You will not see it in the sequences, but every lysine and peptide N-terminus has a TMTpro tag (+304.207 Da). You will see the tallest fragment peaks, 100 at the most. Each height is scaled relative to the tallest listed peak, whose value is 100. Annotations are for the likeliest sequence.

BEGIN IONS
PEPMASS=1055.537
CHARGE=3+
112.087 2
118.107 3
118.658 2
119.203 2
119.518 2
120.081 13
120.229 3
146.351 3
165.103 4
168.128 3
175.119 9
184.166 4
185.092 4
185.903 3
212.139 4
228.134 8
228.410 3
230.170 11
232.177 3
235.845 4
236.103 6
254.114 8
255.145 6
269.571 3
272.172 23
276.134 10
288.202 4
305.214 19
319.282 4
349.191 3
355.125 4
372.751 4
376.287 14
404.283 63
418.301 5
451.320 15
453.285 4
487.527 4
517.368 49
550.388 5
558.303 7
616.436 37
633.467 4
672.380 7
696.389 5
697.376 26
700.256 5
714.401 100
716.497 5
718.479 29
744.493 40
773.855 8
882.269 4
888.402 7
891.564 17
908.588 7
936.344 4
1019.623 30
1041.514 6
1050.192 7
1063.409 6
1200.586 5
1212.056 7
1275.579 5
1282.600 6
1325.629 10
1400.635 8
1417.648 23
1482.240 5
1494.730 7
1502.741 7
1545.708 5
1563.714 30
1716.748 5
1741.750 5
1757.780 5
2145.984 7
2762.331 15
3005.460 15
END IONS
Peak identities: 175.12 (y1+ +R), 272.17 (y2+ +P), 714.40 (y6+), 1563.71 (y13+), 888.40 (y15++ +PD), 2145.98 (y19+), 404.28 (b1+ +V), 517.37 (b2+ +I), 616.44 (b3+ +V), 744.49 (b4+ +Q), 891.56 (b5+ +F), 1019.62 (b6+ +Q), 255.15 (y2-NH3+), 696.39 (y6-H2O+), 697.38 (y6-NH3+), 349.19 (y6-NH3++), 1041.51 (y9-NH3+), 1417.65 (y12-NH3+), 1545.71 (y13-H2O+), 773.86 (y13-NH3++), 1757.78 (y15-H2O+), 376.29 (a1+), 716.50 (a4+), 185.09 (internal-PS), 228.13 (internal-VQ), 276.13 (internal-QF), 112.09 (immonium R-NH3), 120.08 (immonium F), 305.21 (intact tag)
Candidate peptides:
- VIVQFQPSSVPDEW(diox)GTTQDGQTRPR (very low, 35%)
- anything else (medium, 65%)

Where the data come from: The sample analysed here came from Mus musculus. Conditions of this sample: strain: C57BL/6J; genotype: wild type; mixed in run: ages 6, 15, 24 and 30 months. The peptides come from proteins digested with trypsin. These spectra were measured on Orbitrap Fusion Lumos.